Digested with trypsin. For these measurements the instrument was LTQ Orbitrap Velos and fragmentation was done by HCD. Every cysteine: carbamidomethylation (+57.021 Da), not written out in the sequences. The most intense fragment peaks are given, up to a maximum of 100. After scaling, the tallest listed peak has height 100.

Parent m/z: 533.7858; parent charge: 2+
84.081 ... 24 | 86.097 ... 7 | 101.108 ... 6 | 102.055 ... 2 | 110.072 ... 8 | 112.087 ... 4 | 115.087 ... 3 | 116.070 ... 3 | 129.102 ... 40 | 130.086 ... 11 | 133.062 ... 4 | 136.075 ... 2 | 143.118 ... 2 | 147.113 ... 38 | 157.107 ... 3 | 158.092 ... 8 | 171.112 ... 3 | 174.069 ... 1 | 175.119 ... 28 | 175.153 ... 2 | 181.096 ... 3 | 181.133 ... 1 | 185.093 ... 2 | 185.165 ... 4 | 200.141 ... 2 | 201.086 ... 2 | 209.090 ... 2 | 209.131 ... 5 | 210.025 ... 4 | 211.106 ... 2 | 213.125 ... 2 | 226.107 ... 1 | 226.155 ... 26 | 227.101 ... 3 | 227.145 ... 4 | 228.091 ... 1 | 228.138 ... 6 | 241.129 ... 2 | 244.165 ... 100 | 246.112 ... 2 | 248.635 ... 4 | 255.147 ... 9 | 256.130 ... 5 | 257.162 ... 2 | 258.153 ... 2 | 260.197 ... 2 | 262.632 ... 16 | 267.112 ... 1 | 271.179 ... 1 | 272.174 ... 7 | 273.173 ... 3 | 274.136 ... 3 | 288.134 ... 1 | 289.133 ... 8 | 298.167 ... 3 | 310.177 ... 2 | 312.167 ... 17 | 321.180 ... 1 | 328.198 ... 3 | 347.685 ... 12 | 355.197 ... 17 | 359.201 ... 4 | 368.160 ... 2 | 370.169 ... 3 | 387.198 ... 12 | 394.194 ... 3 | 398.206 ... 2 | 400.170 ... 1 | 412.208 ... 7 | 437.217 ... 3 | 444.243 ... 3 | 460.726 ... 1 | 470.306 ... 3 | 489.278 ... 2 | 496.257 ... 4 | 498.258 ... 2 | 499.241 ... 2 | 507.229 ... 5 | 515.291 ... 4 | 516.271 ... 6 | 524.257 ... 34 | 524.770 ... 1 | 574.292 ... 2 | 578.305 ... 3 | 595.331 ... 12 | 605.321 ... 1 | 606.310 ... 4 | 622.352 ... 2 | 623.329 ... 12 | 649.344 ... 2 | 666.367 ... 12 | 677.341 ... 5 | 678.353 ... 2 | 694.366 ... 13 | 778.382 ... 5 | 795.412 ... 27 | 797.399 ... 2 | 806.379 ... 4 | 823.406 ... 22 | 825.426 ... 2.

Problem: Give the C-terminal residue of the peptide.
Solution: Lysine, written K.

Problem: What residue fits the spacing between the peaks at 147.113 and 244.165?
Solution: Gap of 97.052 observed, consistent with residue mass 97.053 for proline (P).

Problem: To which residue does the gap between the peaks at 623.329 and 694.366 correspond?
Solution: The gap is 71.037, which matches alanine (A), residue mass 71.037.

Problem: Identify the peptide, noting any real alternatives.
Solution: RTEHVAEPK - 99%

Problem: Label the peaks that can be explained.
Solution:
244.17	y(2)
129.10	y(1)-H2O
147.11	y(1)
524.26	b(4)
795.41	a(7)
226.16	y(2)-H2O
84.08	immonium K-NH3
823.41	b(7)
312.17	b(5)^2+
355.20	y(3)-H2O
262.63	b(4)^2+
694.37	b(6)
595.33	a(5)
347.69	b(6)^2+
666.37	a(6)
623.33	b(5)
387.20	b(3)
130.09	y(1)-NH3
110.07	immonium H
412.21	b(7)^2+
101.11	immonium K
507.23	b(4)-NH3
677.34	b(6)-NH3
112.09	immonium R-NH3
359.20	a(3)
806.38	b(7)-NH3
444.24	y(4)
227.10	int EP
171.11	int VA
437.22	int EHVA
370.17	b(3)-NH3
241.13	b(2)-NH3
201.09	int AE
258.15	b(2)
209.09	int EP-H2O
143.12	int VA-CO
102.06	immonium E
605.32	b(5)-H2O

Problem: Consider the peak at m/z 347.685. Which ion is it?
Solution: Ion b(6)^2+ is the peak at m/z 347.685: the first 6 residues (RTEHVA), charge 2+.

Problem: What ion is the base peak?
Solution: The signal at m/z 244.165 is annotated y(2): the last 2 residues (PK), charge 1+.

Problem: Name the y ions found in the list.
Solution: y1, y2 and y4.